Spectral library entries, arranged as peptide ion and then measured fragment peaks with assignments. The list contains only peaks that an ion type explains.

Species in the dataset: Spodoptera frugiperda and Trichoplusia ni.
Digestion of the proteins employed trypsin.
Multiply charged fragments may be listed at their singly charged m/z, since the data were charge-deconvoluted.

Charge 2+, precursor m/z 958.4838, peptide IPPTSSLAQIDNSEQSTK
129.102 ... 7 <y1-H2O>
130.086 ... 4 <y1-NH3>
147.113 ... 9 <y1>
183.149 ... 32 <a2>
199.108 ... 4 <int. PT>
211.144 ... 19 <b2>
248.161 ... 8 <y2>
296.160 ... 9 <int. PPT>
335.193 ... 14 <y3>
383.192 ... 7 <int. PPTS>
446.224 ... 6 <y4-NH3>
463.251 ... 8 <y4>
470.225 ... 7 <int. PPTSS>
555.314 ... 5 <a6>
565.299 ... 7 <b6-H2O>
583.311 ... 8 <b6>
592.293 ... 4 <y5>
793.368 ... 19 <y7>
895.490 ... 10 <b9>
908.395 ... 19 <y8>
1021.479 ... 15 <y9>
1132.510 ... 8 <y10-NH3>
1149.538 ... 12 <y10>
1220.576 ... 21 <y11>
1333.660 ... 6 <y12>
1420.694 ... 7 <y13>
1507.724 ... 8 <y14>
1687.810 ... 4 <y16-H2O>
1705.823 ... 40 <y16>
1784.859 ... 19 <y17-H2O>
1802.875 ... 100 <y17>
Conf.: confident, 99%